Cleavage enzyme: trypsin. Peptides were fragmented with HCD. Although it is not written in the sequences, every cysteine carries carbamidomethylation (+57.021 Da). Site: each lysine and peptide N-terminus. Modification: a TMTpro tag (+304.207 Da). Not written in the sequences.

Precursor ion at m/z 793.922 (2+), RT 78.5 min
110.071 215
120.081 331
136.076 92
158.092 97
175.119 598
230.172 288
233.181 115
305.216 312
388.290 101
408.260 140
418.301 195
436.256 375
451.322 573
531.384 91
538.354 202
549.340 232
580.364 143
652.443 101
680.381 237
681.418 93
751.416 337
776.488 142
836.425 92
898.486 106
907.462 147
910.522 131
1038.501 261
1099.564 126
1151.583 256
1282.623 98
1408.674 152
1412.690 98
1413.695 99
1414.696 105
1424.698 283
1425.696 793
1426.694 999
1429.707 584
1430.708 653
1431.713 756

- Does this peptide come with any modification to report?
  No, none to report.

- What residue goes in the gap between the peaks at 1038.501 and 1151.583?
  Spacing 113.082 -> leucine or isoleucine (L/I), residue mass 113.084.

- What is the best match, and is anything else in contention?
  MIMAFSNLAER
Chance of being right: 0.99

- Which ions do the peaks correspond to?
  Imm-F 120.08; y1-NH3 158.09; y1 175.12; whole tag 305.22; a1 408.26; b1 436.26; b2 549.34; b3 680.38; b4 751.42; y7 836.43; b5 898.49; y8 907.46; y9 1038.50; b7 1099.56; y10 1151.58

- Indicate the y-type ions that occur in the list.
  y1, y7, y8, y9 and y10.

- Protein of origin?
  Ubiquitin conjugation factor E4 A (UBE4A, Q14139), residues 960 to 970.

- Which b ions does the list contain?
  b1, b2, b3, b4, b5 and b7.